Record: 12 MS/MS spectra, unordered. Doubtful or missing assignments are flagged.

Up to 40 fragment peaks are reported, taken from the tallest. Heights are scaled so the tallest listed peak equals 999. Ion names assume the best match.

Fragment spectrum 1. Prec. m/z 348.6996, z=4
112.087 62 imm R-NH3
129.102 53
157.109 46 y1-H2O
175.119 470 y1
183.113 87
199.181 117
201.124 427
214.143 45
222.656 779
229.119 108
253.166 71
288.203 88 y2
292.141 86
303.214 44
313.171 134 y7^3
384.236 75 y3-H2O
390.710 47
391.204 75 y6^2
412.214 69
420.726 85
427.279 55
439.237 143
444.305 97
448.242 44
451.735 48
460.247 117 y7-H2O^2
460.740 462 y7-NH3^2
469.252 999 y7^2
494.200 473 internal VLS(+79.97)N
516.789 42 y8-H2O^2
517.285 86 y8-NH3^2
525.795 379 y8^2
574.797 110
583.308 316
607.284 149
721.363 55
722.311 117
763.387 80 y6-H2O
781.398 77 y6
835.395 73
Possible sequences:
1. (+42.01)-RAALRVLS(+79.97)NIR with an M+1 precursor (0.95)
Formula: C56H104N21O18P

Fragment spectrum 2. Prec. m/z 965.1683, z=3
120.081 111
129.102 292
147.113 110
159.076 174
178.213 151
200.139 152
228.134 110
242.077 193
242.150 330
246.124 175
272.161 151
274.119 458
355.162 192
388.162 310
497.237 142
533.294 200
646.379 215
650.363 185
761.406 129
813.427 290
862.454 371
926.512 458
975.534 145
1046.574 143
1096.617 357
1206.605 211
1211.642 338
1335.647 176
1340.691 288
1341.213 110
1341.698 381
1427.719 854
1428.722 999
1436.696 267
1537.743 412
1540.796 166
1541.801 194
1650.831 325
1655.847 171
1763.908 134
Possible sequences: not identified

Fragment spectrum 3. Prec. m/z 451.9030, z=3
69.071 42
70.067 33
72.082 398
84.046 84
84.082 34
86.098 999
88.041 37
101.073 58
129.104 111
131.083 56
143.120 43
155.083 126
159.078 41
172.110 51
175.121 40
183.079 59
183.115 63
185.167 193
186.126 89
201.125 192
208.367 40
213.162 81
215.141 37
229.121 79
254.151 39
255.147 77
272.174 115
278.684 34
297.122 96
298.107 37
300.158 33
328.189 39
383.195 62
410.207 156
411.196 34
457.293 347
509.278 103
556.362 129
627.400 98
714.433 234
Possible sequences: no peptide assigned

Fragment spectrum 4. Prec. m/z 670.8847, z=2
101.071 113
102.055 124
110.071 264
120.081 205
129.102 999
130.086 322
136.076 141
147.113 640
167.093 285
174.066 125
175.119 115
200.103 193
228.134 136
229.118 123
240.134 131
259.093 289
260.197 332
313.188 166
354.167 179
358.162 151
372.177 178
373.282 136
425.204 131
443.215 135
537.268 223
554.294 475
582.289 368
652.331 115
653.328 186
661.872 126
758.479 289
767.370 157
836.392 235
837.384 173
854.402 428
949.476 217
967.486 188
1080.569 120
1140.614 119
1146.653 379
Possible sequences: no reliable match

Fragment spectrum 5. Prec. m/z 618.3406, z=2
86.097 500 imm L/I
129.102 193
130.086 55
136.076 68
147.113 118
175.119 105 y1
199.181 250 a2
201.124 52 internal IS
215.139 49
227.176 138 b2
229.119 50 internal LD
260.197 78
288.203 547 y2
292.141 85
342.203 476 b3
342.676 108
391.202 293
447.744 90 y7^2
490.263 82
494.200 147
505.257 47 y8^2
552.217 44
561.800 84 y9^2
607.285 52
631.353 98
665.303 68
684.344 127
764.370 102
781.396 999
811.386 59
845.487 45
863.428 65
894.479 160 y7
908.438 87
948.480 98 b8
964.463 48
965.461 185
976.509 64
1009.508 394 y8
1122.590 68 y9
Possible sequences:
1. LLDKPT(+79.97)ISIR (0.60)
2. LLDKPTIS(+79.97)IR (0.40)
The fragments leave the site open.

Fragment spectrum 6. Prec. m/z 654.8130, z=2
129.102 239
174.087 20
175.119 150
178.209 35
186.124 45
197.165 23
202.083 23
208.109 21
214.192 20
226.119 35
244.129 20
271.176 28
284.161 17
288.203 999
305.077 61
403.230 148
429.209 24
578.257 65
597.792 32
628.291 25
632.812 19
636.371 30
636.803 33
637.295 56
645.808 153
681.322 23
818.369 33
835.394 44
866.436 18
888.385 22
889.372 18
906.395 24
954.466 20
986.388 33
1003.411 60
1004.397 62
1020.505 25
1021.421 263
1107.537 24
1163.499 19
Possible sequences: not identified

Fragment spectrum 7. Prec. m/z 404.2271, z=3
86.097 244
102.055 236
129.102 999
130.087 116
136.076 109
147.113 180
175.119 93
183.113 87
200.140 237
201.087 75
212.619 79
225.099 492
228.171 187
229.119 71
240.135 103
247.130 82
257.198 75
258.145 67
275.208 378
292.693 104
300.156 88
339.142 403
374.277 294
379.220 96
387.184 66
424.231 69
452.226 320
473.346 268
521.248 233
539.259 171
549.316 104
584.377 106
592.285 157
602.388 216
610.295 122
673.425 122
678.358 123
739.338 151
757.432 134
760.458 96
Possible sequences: no confident match

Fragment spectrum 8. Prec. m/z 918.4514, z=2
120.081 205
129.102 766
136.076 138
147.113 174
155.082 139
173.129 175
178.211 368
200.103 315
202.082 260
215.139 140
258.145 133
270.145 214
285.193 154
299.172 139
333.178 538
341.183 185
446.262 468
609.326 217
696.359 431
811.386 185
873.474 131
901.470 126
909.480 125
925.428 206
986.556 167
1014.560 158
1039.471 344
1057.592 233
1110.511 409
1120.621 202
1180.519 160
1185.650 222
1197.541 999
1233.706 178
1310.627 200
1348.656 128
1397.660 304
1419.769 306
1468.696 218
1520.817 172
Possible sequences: no confident match

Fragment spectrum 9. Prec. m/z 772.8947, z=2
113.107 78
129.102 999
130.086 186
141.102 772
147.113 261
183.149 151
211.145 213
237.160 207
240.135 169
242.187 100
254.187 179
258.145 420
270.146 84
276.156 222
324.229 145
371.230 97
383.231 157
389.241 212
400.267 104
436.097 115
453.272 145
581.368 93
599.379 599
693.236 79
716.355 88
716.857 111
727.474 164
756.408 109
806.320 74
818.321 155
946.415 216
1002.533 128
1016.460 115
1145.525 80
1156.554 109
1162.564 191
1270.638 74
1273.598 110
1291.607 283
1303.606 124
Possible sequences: no reliable match

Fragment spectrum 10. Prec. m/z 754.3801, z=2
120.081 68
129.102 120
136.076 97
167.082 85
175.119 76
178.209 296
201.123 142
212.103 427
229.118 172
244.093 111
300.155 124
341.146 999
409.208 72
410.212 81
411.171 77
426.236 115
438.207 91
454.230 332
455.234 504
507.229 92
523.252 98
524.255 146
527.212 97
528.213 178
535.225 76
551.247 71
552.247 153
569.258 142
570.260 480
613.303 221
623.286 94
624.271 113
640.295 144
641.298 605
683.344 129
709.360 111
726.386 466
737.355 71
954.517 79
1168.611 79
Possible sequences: no peptide assigned

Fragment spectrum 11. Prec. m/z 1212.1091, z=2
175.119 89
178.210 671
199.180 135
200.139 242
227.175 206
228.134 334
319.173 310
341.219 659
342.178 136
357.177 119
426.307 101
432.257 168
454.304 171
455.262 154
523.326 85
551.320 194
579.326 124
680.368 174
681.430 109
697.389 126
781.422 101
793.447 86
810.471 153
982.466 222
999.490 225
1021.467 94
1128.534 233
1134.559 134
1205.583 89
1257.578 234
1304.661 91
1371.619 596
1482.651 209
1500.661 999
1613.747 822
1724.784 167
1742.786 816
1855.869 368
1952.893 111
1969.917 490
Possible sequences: unassigned

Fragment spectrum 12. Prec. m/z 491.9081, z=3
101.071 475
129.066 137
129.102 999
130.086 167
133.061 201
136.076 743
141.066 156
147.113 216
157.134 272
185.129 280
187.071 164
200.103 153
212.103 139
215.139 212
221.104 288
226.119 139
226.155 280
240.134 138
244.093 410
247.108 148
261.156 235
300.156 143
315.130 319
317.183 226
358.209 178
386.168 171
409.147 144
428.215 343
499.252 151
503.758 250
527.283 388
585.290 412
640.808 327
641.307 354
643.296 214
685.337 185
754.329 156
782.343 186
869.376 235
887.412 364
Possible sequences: not identified

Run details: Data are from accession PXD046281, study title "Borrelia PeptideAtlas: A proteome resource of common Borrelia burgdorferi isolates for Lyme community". Species sampled: Borreliella burgdorferi. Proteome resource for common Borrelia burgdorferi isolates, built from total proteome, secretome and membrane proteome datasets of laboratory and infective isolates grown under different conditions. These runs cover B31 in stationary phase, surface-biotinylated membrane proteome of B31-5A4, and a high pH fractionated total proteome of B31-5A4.